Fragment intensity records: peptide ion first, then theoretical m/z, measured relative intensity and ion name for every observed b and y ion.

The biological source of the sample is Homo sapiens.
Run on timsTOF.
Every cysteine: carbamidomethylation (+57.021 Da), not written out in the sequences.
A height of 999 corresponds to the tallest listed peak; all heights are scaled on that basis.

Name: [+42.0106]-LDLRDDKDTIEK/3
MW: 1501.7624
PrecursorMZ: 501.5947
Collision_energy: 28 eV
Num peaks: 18
276.155 466 y(2)
384.213 497 b(3)
385.688 999 b(6)^2
389.239 406 y(3)
424.722 618 y(7)^2
449.735 454 b(7)^2
490.287 502 y(4)
507.249 775 b(8)^2
540.314 224 b(4)
557.772 648 b(9)^2
605.314 333 y(5)
616.828 369 y(10)^2
655.341 424 b(5)
674.341 520 y(11)^2
733.409 957 y(6)
770.368 333 b(6)
898.463 254 b(7)
1013.490 490 b(8)

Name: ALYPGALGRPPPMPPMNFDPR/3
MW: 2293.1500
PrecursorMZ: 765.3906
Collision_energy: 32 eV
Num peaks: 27
175.119 115 y(1)
272.172 753 y(2)
348.192 890 b(3)
445.245 240 b(4)
450.259 535 b(9)^2
487.232 999 y(8)^2
498.785 415 b(10)^2
573.303 355 b(6)
595.838 229 b(12)^2
648.310 202 y(5)
661.358 366 b(13)^2
686.387 410 b(7)
698.331 682 y(12)^2
709.884 328 b(14)^2
743.409 197 b(8)
804.892 317 y(14)^2
861.434 628 y(15)^2
876.403 197 y(7)
896.953 169 y(16)^2
899.510 377 b(9)
925.464 595 y(17)^2
973.456 453 y(8)
973.990 999 y(18)^2
1055.522 420 y(19)^2
1201.549 600 y(10)
1321.708 240 b(13)
1395.655 295 y(12)

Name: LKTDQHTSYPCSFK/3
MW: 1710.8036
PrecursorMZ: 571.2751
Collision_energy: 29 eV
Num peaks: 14
271.126 891 y(4)^2
319.652 668 y(5)^2
541.244 318 y(4)
586.320 159 b(5)
638.297 369 y(5)
685.296 732 y(11)^2
723.378 560 b(6)
735.820 999 y(12)^2
783.356 471 b(13)^2
799.867 770 y(13)^2
801.360 452 y(6)
888.392 694 y(7)
911.458 382 b(8)
989.440 401 y(8)

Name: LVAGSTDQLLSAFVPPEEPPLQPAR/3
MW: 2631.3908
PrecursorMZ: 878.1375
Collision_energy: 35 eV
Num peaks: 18
341.218 67 b(4)
343.209 129 y(3)
615.828 999 y(11)^2
644.325 45 b(7)
665.362 115 y(12)^2
681.404 75 y(6)
772.384 62 b(8)
778.457 224 y(7)
885.468 67 b(9)
907.500 80 y(8)
998.552 106 b(10)
1036.542 121 y(9)
1085.584 45 b(11)
1133.595 72 y(10)
1156.621 71 b(12)
1230.648 167 y(11)
1303.689 62 b(13)
1402.758 48 b(14)

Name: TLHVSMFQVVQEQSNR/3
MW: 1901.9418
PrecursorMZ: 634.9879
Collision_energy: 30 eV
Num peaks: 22
352.198 338 b(3)
376.194 357 y(3)
381.180 665 y(6)^2
408.707 419 b(7)^2
430.715 384 y(7)^2
451.266 373 b(4)
472.737 415 b(8)^2
480.249 761 y(8)^2
504.252 230 y(4)
522.271 258 b(9)^2
538.298 500 b(5)
571.805 369 b(10)^2
633.295 999 y(5)
669.339 177 b(6)
726.849 238 y(12)^2
761.354 964 y(6)
816.407 258 b(7)
860.422 323 y(7)
944.466 304 b(8)
959.490 192 y(8)
1043.534 400 b(9)
1142.603 177 b(10)

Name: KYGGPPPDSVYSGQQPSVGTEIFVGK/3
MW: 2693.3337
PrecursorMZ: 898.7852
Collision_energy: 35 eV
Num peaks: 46
292.166 391 b(2)
303.203 128 y(3)
406.208 138 b(4)
450.271 334 y(4)
503.261 246 b(5)
563.355 162 y(5)
567.314 736 y(11)^2
581.282 290 b(11)^2
600.314 118 b(6)
624.798 398 b(12)^2
631.343 290 y(12)^2
653.309 142 b(13)^2
692.398 162 y(6)
695.372 169 y(13)^2
717.338 432 b(14)^2
723.883 250 y(14)^2
767.399 348 y(15)^2
781.368 999 b(15)^2
793.445 118 y(7)
812.394 135 b(8)
829.894 361 b(16)^2
848.931 334 y(16)^2
850.467 297 y(8)
873.410 722 b(17)^2
898.465 800 y(17)^2
899.426 402 b(9)
922.944 446 b(18)^2
949.535 162 y(9)
998.494 128 b(10)
999.494 128 y(19)^2
1001.979 196 b(20)^2
1048.021 304 y(20)^2
1066.500 209 b(21)^2
1123.042 270 b(22)^2
1133.620 408 y(11)
1145.073 223 y(22)^2
1161.557 155 b(11)
1196.576 543 b(23)^2
1202.095 169 y(24)^2
1246.111 233 b(24)^2
1248.589 165 b(12)
1261.679 169 y(12)
1274.621 290 b(25)^2
1433.670 125 b(14)
1533.791 71 y(15)
1561.728 132 b(15)

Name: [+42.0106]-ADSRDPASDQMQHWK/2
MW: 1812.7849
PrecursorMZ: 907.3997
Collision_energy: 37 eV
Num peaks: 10
470.251 999 y(3)
587.242 912 b(5)
755.332 562 b(7)
857.409 970 y(6)
957.391 815 b(9)
1085.449 718 b(10)
1216.490 514 b(11)
1227.557 621 y(10)
1344.548 650 b(12)
1481.607 524 b(13)

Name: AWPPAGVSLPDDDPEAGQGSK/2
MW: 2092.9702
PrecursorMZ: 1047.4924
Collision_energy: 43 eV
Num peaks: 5
679.356 999 b(7)
766.388 777 b(8)
773.379 860 y(8)
1215.512 874 y(12)
1415.629 777 y(14)